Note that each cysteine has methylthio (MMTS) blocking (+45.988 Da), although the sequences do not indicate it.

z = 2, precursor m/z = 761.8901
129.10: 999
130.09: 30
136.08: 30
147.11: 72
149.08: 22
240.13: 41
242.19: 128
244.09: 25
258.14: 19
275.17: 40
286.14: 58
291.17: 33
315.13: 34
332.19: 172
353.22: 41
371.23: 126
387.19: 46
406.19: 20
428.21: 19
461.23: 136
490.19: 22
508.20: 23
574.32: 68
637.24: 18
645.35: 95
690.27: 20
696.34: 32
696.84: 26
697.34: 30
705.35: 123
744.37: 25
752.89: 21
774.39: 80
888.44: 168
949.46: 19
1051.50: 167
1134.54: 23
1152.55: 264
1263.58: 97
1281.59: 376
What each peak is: 147.11 y1, 275.17 y3, 332.19 y4, 461.23 y5, 574.32 y6, 645.35 y7, 774.39 y8, 888.44 y9, 1051.50 y10, 1152.55 y11, 1281.59 y12, 705.35 y13++, 242.19 b2, 371.23 b3, 949.46 b8, 129.10 y1-H2O, 130.09 y1-NH3, 258.14 y3-NH3, 1134.54 y11-H2O, 1263.58 y12-H2O, 696.34 y13-H2O++, 696.84 y13-NH3++, 353.22 b3-H2O, 752.89 parent-H2O++, 244.09 int. NE, 315.13 int. NEA, 428.21 int. NEAL, 508.20 int. ETYN, 136.08 Y immonium, 697.34 y13-NH3++ isotope
Candidates:
* LKETYNEALEGGAK (very high)
Modifications: none; Chemical formula: C66H107N17O24; Precursor error: -1.2 ppm; Matched intensity: 92%; Cleavages seen: 12 of 13; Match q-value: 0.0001; Species: Marchantia polymorpha; Stretches of unproven order: G12-A13

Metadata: The origin of the sample is Marchantia polymorpha. Enzyme: trypsin. Instrument = Orbitrap Exploris 480; fragmentation = HCD.